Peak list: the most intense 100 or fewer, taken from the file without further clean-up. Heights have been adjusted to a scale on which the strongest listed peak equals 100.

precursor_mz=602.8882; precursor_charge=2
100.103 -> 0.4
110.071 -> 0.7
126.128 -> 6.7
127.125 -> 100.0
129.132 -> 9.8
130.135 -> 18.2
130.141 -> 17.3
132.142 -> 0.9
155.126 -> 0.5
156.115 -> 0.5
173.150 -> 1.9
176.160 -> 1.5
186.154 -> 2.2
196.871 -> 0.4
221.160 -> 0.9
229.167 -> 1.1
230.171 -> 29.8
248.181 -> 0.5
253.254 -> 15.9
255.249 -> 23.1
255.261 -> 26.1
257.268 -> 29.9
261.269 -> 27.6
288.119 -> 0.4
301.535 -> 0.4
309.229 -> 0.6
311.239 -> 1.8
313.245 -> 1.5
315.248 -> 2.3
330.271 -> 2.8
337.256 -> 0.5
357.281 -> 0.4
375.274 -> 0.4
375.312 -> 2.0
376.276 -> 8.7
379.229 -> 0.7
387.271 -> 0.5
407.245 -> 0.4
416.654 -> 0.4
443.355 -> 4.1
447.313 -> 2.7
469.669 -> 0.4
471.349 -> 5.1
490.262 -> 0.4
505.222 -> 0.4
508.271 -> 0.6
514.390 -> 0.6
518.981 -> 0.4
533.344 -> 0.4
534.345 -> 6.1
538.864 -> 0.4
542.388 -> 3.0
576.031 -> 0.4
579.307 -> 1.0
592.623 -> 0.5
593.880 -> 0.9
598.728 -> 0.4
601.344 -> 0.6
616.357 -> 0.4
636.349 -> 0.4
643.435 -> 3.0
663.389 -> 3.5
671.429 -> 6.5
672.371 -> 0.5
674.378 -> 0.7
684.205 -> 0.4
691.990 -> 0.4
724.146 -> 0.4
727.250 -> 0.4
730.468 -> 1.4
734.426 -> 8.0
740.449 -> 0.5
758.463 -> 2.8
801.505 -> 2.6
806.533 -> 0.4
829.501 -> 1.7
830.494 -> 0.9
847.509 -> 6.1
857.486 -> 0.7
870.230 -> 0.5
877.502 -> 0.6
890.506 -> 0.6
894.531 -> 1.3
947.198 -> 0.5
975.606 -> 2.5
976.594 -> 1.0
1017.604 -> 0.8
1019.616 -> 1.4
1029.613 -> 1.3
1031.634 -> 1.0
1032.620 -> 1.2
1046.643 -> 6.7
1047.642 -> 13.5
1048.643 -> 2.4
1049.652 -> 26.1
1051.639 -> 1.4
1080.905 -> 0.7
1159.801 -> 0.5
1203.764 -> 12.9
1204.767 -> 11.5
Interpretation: K(tmt)LAESAK(tmt) [0.85]; or (tmt)-KLAESAK(tmt) [0.05]
Localization is not certain.
Chemical formula: C48[13C]8H99N11[15N]2O15 | Precursor error: +2.1 ppm | Matched intensity: 53% | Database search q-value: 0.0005 | Order not shown by the fragments: none
Fragment ions (first sequence):
127.125	reporter
230.171	cleaved tag
130.135	reporter
130.141	reporter
1204.767	p
129.132	reporter
376.276	y1
734.426	y5
126.128	reporter
671.429	b4
847.509	y6
534.345	y3
471.349	b2
443.355	a2
663.389	y4
643.435	a4
542.388	b3
758.463	b5
330.271	a1
447.313	y2
801.505	a6
829.501	b6
730.468	a5
593.880	p-18^2
514.390	a3
740.449	b5-18

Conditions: Organism: Mytilus galloprovincialis. The sample: material: oocytes; multiplexed conditions: seawater control, DMSO 1.5 M, ethylene glycol 1.5 M, each cryoprotectant with flash freezing or monitored slow freezing; fraction: 4. The sample was digested using trypsin. The data come from LTQ Orbitrap Elite.